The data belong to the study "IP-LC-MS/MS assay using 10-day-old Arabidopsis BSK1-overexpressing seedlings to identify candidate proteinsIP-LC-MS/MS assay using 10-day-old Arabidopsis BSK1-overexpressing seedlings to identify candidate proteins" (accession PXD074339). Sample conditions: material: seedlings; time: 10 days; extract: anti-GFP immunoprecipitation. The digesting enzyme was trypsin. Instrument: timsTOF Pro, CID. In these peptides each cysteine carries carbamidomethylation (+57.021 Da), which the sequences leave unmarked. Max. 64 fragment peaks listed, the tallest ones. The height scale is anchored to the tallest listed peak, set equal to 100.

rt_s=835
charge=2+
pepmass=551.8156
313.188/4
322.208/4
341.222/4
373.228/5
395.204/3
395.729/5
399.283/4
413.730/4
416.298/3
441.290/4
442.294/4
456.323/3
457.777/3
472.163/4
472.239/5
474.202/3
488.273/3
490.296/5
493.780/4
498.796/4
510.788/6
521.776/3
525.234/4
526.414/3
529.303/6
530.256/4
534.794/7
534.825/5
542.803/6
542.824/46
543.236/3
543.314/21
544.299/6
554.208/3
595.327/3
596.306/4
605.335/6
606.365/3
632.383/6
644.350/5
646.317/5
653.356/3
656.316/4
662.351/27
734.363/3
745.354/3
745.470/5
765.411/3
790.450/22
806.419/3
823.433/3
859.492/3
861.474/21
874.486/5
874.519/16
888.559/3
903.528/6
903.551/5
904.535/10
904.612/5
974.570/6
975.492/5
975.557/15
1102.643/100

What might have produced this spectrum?
QALKGDTLTR
Estimated probability: 0.99
Other contenders: n/a

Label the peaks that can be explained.
662.35  y6
790.45  y7
543.31  precursor-NH3++
542.80  precursor-H2O++
605.34  y5
903.53  y8
974.57  y9
490.30  y4
644.35  y6-H2O
395.73  y7++
441.29  b4
596.31  b6-NH3
313.19  b3
595.33  b6-H2O

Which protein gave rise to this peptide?
ARM repeat superfamily protein (At2g26780, F4IVJ8), residues 213 to 222; it is shared, with other genes numbering 4.

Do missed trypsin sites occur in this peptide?
Missed cleavages: 1; C-terminal to K4.

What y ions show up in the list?
y4, y5, y6, y7, y8 and y9.